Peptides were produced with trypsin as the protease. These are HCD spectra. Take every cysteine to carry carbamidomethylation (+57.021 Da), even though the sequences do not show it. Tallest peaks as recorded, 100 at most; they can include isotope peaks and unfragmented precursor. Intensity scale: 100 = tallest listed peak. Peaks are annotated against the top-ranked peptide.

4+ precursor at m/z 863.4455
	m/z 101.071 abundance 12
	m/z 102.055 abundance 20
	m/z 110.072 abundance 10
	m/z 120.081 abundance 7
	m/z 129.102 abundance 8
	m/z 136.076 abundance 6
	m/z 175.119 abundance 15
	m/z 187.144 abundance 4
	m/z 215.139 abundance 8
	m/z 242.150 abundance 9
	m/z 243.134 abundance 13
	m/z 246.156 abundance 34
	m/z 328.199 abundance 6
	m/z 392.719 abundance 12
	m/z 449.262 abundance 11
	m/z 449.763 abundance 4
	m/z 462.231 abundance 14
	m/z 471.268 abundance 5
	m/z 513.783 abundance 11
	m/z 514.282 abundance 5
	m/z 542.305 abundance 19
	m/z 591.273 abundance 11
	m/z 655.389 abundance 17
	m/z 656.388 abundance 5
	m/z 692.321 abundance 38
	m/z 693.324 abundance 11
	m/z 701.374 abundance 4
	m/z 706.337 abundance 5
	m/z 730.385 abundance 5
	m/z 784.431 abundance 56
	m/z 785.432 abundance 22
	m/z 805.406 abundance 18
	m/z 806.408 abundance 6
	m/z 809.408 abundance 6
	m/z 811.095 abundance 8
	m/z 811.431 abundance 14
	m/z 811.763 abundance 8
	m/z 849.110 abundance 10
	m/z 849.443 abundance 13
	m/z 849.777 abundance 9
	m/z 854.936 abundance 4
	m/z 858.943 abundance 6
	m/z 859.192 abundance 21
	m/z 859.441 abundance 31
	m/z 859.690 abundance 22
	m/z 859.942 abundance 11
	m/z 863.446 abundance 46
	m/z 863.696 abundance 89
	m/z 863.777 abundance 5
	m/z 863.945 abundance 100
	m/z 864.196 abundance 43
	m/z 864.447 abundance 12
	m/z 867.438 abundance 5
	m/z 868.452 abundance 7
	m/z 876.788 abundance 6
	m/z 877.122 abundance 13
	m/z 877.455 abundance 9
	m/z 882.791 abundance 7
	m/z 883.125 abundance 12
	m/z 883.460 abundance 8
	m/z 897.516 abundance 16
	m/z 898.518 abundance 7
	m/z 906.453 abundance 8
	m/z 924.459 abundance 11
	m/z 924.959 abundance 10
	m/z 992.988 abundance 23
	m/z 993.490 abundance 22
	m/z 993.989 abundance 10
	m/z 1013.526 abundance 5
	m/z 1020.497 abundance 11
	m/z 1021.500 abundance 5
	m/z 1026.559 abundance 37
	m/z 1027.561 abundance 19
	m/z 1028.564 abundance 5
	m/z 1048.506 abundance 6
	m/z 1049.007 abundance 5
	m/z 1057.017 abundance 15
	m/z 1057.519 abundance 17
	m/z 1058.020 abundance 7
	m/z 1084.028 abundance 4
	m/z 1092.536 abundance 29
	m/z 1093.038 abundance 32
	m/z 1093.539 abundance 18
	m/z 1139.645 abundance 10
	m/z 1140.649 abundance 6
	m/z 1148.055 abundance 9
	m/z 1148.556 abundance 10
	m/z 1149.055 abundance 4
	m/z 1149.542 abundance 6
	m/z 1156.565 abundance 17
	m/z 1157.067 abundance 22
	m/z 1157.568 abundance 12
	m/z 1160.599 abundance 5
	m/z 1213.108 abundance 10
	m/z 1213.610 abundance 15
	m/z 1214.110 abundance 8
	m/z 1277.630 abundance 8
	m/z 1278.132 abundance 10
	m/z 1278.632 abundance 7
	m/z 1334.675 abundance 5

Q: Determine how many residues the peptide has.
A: Peptide length = 30 residues.

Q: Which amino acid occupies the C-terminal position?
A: R = arginine.

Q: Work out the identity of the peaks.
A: 175.119 is y1 | 246.156 is y2 | 462.231 is y4 | 591.273 is y5 | 692.321 is y6 | 805.406 is y7 | 906.453 is y8 | 1020.497 is y9 | 1149.542 is y10 | 867.438 is y15 2+ | 924.459 is y16 2+ | 992.988 is y17 2+ | 1057.017 is y18 2+ | 1092.536 is y19 2+ | 1156.565 is y20 2+ | 1213.108 is y21 2+ | 1277.630 is y22 2+ | 471.268 is b4 | 542.305 is b5 | 655.389 is b6 | 328.199 is b6 2+ | 784.431 is b7 | 392.719 is b7 2+ | 897.516 is b8 | 449.262 is b8 2+ | 1026.559 is b9 | 513.783 is b9 2+ | 1139.645 is b10 | 701.374 is b18 3+ | 730.385 is b19 3+ | 811.095 is b21 3+ | 849.110 is b22 3+ | 882.791 is b23 3+ | 1048.506 is y18-NH3 2+ | 1084.028 is y19-NH3 2+ | 1148.055 is y20-NH3 2+ | 858.943 is p-H2O 4+ | 859.192 is p-NH3 4+ | 863.446 is p 4+ | 187.144 is int TL-CO | 215.139 is int TL | 242.150 is int LQ | 243.134 is int LE | 101.071 is immonium Q | 102.055 is immonium E | 110.072 is immonium H | 449.763 is b8 2+ 13C | 514.282 is b9 2+ 13C | 656.388 is b6 13C | 693.324 is y6 13C | 785.432 is b7 13C | 806.408 is y7 13C | 811.431 is b21 3+ 13C | 811.763 is b21 3+ 13C2 | 849.443 is b22 3+ 13C | 849.777 is b22 3+ 13C2 | 859.441 is p-NH3 4+ 13C | 859.690 is p-NH3 4+ 13C2 | 859.942 is p-NH3 4+ 13C3 | 863.696 is p 4+ 13C | 863.945 is p 4+ 13C2 | 864.196 is p 4+ 13C3 | 883.125 is b23 3+ 13C | 883.460 is b23 3+ 13C2 | 898.518 is b8 13C | 924.959 is y16 2+ 13C | 993.490 is y17 2+ 13C | 993.989 is y17 2+ 13C2 | 1021.500 is y9 13C | 1027.561 is b9 13C | 1028.564 is b9 13C2 | 1049.007 is y18-NH3 2+ 13C | 1057.519 is y18 2+ 13C | 1058.020 is y18 2+ 13C2 | 1093.038 is y19 2+ 13C | 1093.539 is y19 2+ 13C2 | 1140.649 is b10 13C | 1148.556 is y20-NH3 2+ 13C | 1149.055 is y20-NH3 2+ 13C2 | 1157.067 is y20 2+ 13C | 1157.568 is y20 2+ 13C2 | 1213.610 is y21 2+ 13C | 1214.110 is y21 2+ 13C2 | 1278.132 is y22 2+ 13C | 1278.632 is y22 2+ 13C2

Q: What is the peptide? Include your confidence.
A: RTVNALEIELQAQHNLRDSLENTLTESEAR
Match confidence: 99%